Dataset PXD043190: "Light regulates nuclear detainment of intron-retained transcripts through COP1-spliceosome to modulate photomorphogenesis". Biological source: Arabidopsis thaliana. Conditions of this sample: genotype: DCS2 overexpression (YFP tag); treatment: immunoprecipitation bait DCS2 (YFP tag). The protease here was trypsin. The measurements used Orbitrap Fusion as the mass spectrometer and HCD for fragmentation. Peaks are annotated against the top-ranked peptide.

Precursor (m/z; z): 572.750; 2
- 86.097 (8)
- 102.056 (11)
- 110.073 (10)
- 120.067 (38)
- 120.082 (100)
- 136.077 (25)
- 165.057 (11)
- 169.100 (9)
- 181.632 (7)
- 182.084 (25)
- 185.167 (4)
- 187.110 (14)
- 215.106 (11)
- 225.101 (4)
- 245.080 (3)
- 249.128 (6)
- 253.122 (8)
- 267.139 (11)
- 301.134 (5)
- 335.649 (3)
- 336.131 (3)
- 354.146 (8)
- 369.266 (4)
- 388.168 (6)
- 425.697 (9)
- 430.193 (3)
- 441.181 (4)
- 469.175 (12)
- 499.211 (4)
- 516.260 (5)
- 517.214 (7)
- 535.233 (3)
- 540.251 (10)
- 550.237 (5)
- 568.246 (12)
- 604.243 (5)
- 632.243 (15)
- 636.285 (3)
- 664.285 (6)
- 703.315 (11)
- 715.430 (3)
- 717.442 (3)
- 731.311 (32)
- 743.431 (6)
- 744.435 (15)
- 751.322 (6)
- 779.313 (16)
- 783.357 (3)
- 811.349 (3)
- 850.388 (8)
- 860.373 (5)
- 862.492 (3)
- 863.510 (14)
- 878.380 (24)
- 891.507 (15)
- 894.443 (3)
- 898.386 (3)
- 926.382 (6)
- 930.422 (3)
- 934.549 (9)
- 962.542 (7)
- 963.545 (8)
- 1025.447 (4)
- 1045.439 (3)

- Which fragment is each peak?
  Imm-F = 120.082; y1 = 120.067; b6 = 731.311; Imm-Y = 136.077; b7 = 878.380; a2 = 187.110; int. DESH = 469.175; b5 = 568.246; y1-H2O = 102.056; b2 = 215.106; y2 = 267.139; a6 = 703.315; Imm-H = 110.073; a5 = 540.251; a7 = 850.388; int. ESH = 354.146; int. ESHY = 517.214; int. SHY = 388.168; y2-H2O = 249.128; b7-H2O = 860.373; int. HY = 301.134; b5-H2O = 550.237; b8 = 1025.447; int. SH = 225.101; y8 = 1045.439; int. DE = 245.080; y7 = 930.422; y6-H2O = 783.357

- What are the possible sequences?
  VDESHYFFT
Estimated confidence: 0.99
Other possibilities: n/a